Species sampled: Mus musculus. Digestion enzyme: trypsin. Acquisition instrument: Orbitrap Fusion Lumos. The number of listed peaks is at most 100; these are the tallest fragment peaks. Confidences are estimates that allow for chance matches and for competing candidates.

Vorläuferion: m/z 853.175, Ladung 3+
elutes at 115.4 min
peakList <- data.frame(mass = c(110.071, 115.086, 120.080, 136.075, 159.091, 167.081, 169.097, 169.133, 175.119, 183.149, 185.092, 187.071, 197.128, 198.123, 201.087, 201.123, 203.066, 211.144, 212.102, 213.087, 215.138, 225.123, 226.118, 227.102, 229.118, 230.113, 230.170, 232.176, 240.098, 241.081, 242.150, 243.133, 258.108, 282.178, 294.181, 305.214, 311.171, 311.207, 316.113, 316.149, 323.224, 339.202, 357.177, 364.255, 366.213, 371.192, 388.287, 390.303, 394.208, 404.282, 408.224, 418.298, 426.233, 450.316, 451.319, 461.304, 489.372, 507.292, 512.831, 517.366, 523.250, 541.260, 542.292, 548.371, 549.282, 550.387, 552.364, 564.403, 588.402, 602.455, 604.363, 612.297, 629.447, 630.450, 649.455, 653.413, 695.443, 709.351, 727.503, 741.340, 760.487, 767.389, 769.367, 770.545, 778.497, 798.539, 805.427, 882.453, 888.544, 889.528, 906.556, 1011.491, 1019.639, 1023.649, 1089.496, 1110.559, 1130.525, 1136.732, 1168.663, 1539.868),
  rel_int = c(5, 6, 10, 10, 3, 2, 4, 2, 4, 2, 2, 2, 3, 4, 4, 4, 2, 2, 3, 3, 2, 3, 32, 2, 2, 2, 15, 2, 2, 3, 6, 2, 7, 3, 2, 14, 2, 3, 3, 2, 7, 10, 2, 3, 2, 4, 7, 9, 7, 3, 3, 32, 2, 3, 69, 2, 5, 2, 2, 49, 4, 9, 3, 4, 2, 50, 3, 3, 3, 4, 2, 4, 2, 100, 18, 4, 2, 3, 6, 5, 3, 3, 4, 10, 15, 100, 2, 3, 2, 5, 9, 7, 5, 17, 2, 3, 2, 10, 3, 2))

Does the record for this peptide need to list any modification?
Yes. On the peptide: a TMTpro tag on the N-terminus and a TMTpro tag on K18.

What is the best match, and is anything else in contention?
1. (+304.21)-LVLPAPQISDAELQEVVK(+304.21) - 99%

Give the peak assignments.
798.539 -> b5+, 630.450 -> b3+, 451.319 -> y1+, 550.387 -> y2+, 517.366 -> b2+, 418.298 -> b1+, 226.118 -> PQ internal, 649.455 -> y3+, 1023.649 -> b7+, 778.497 -> y4+, 305.214 -> tag ion, 339.202 -> PQI internal, 1136.732 -> b8+, 770.545 -> a5+, 906.556 -> y5+, 390.303 -> a1+, 541.260 -> PQISD internal, 258.108 -> QE internal, 394.208 -> PAPQ internal, 727.503 -> b4+, 242.150 -> QI internal, 889.528 -> y5-NH3+, 1019.639 -> y6+, 489.372 -> a2+, 371.192 -> ELQ internal, 612.297 -> PQISDA internal, 201.087 -> AE internal, 201.123 -> IS internal, 602.455 -> a3+, 198.123 -> PQ-CO internal, 169.097 -> PA internal, 760.487 -> y4-H2O+, 316.113 -> DAE internal, 225.123 -> EL-H2O internal, 211.144 -> LP internal, 240.098 -> QE-H2O internal, 507.292 -> PAPQI internal, 183.149 -> LP-CO internal, 426.233 -> PQIS internal, 187.071 -> DA internal, 357.177 -> QEV internal, 215.138 -> EL-CO internal, 888.544 -> y5-H2O+, 316.149 -> ISD internal, 243.133 -> EL internal, 203.066 -> SD internal, 230.113 -> QE-CO internal, 229.118 -> EV internal

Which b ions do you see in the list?
b1, b2, b3, b4, b5, b7 and b8.

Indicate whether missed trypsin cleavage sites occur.
None.

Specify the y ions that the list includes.
y1, y2, y3, y4, y5 and y6.

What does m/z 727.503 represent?
The peak at m/z 727.503 belongs to b4+, i.e. the first 4 residues (LVLP), charge 1+.